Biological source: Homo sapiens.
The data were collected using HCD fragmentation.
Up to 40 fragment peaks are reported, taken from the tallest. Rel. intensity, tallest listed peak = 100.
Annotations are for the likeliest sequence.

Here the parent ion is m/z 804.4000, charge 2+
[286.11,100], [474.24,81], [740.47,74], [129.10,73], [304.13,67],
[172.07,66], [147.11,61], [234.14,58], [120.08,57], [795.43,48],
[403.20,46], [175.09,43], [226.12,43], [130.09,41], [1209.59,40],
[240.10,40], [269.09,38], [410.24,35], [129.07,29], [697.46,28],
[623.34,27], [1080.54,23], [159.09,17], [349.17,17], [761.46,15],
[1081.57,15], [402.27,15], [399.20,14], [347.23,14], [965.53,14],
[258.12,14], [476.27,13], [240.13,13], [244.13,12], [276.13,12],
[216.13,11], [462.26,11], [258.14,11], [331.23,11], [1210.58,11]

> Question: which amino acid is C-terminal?
K, that is, lysine.

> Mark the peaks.
y1 +K (147.11) | y3 +SI (347.23) | y4 +E (476.27) | y5 +F (623.34) | y7 +TA (795.43) | y9 +AV (965.53) | y11 +ED (1209.59) | b2 +NG (172.07) | b3 +N (286.11) | b4 +I (399.20) | y1-H2O (129.10) | y1-NH3 (130.09) | b3-NH3 (269.09) | a3 (258.12) | immonium F (120.08)

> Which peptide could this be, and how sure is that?
NGNIEDAVTAFESIK (0.99)